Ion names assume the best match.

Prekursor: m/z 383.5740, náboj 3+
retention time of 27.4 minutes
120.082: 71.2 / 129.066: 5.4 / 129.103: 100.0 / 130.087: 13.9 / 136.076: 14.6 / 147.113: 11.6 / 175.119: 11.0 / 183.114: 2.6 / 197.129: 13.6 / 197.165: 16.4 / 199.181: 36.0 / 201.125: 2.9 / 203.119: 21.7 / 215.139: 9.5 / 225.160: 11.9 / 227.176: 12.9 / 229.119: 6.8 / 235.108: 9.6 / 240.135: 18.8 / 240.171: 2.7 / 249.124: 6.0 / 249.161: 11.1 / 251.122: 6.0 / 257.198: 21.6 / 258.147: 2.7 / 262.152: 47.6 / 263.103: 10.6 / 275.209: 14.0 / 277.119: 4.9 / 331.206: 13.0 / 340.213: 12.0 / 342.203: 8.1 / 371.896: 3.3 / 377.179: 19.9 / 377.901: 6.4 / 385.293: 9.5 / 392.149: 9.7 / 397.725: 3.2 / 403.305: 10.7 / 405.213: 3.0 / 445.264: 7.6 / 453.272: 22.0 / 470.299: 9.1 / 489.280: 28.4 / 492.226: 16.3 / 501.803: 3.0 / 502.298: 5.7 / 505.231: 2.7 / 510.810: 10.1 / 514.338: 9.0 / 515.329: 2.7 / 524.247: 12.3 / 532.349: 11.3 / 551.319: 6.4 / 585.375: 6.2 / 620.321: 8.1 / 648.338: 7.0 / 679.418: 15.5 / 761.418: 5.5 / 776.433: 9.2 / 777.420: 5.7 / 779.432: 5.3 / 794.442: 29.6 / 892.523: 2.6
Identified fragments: 120.082 [immonium F]; 129.103 [y1-H2O]; 130.087 [y1-NH3]; 147.113 [y1]; 225.160 [b2-NH3]; 257.198 [y2-H2O]; 275.209 [y2]; 331.206 [y5-H2O++]; 340.213 [y5++]; 342.203 [internal-LLD]; 377.901 [precursor-NH3+++]; 385.293 [y3-H2O]; 392.149 [internal-DFE]; 397.725 [y6++]; 403.305 [y3]; 405.213 [internal-FEK]; 445.264 [y7-H2O++]; 453.272 [b4-NH3]; 470.299 [b4]; 501.803 [b8++]; 502.298 [y8-NH3++]; 505.231 [internal-LDFE]; 510.810 [y8++]; 514.338 [y4-H2O]; 515.329 [y4-NH3]; 532.349 [y4]; 679.418 [y5]; 776.433 [y6-H2O]; 777.420 [y6-NH3]; 794.442 [y6]
First choice: KLLDFEKKK
Reliability: 0.99
Elemental formula: C54H93N13O14
Matched intensity: 54%
Bond coverage: 7 of 8
From protein: Cadherin-6 (CDH6, P55285)
Residues: 333-341
Order taken from the database: none

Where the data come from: Species sampled: Homo sapiens. The protease used was trypsin. The technique used to fragment the peptides was HCD.